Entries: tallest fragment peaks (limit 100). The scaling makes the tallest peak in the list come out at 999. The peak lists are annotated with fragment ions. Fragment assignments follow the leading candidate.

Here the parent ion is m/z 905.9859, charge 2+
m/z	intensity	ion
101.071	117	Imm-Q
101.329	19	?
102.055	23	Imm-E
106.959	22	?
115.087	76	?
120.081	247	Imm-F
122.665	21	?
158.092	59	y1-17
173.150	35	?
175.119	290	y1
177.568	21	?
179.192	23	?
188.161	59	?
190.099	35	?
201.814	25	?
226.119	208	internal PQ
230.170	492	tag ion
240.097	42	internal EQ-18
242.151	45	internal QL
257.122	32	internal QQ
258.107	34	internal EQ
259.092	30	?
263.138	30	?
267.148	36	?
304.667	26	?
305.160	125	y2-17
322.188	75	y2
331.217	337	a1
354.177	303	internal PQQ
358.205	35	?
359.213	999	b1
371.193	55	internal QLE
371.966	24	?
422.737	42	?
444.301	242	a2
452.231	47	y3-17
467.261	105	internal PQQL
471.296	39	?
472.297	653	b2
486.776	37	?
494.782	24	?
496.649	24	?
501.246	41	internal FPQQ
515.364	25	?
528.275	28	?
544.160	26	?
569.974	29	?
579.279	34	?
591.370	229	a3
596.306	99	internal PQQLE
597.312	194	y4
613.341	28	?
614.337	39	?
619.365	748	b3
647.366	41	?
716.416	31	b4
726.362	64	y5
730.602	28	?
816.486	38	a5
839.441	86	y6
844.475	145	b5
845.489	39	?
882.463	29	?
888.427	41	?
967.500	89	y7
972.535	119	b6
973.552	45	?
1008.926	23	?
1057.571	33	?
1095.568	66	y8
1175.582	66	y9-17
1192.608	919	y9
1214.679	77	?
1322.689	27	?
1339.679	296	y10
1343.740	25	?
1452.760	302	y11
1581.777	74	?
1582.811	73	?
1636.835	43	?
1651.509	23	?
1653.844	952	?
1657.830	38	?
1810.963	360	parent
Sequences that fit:
* [TMT6plex]-ELFPQQLEQFFR | near certain, 99%
Elemental formula: C83[13C]4H128N19[15N]O22; Explained intensity: 77%; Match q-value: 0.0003

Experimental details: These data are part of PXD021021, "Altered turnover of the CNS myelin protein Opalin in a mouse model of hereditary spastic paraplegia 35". Taxon: Mus musculus. The sample: material: brain myelin; mixed conditions: wild type and FA2H knockout at 6, 13 and 17 months. Cleaved with trypsin. MS instrument: LTQ Orbitrap Velos. Multiply charged fragments may be listed at their singly charged m/z, since the data were charge-deconvoluted.